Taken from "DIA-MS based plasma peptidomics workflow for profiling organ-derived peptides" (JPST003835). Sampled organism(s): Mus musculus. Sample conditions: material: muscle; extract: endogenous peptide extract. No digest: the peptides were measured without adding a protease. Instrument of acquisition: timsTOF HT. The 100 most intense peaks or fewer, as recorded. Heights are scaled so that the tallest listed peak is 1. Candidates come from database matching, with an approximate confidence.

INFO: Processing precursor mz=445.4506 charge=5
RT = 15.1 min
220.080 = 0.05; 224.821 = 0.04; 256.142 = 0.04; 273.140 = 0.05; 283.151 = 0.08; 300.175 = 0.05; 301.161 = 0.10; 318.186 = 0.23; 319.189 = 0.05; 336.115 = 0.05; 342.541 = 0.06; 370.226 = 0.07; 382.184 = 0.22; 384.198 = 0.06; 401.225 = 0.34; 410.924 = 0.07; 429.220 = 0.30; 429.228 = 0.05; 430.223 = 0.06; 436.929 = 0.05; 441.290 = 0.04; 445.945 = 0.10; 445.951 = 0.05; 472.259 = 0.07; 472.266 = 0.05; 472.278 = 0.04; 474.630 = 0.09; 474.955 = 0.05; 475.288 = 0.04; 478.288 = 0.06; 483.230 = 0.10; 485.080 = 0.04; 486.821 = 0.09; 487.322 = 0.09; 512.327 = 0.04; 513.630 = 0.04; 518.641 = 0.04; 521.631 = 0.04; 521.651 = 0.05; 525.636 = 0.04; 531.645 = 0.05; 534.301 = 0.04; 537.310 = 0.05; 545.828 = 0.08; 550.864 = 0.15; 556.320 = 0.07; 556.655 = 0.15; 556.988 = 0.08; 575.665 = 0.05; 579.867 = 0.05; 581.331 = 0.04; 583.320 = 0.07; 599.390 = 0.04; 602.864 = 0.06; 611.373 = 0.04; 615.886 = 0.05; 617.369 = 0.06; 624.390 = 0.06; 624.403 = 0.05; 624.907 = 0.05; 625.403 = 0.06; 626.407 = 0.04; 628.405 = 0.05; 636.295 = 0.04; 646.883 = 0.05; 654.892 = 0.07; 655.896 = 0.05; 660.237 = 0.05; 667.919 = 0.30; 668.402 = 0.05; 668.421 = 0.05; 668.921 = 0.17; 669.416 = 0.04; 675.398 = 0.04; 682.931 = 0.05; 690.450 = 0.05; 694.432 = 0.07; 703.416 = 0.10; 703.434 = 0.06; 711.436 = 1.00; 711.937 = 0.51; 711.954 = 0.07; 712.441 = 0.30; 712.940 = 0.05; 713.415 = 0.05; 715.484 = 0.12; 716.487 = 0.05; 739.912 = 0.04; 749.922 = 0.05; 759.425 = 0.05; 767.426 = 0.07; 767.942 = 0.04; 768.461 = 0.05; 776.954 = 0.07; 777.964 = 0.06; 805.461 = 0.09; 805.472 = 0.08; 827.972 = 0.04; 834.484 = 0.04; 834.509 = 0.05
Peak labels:
| m/z | ion |
|---|---|
| 283.151 | b3-H2O |
| 301.161 | b3 |
| 401.225 | a4 |
| 429.220 | b4 |
| 430.223 | b4+i |
| 474.630 | y12^3 |
| 483.230 | b5-NH3 |
| 486.821 | y8^2 |
| 487.322 | y8^2+i |
| 537.310 | y14^3 |
| 550.864 | y9^2 |
| 556.320 | y15^3 |
| 599.390 | y5-NH3 |
| 615.886 | y10-NH3^2 |
| 624.403 | y10^2 |
| 624.907 | y10^2+i |
| 667.919 | y11^2 |
| 668.421 | y11^2+i |
| 711.436 | y12^2 |
| 711.937 | y12^2+i |
| 712.441 | y12^2+2i |
| 712.940 | y12^2+3i |
| 715.484 | y6 |
| 716.487 | y6+i |
| 767.942 | y13-H2O^2 |
| 776.954 | y13^2 |
| 805.461 | y14^2 |
Potential peptides:
- RGSQAGGGMSSFKTRVKSRIL - almost certain, 99%
Modifications: none | Elemental formula: C93H163N33O28S | Calculated monoisotopic mass: 2222.2066 Da | Bond coverage: 11 of 20 | Taxon: Mus musculus | Neutral mass: 2222.217 Da | Order taken from the database: R1-S3, A5-G6, T14-R15, V16-L21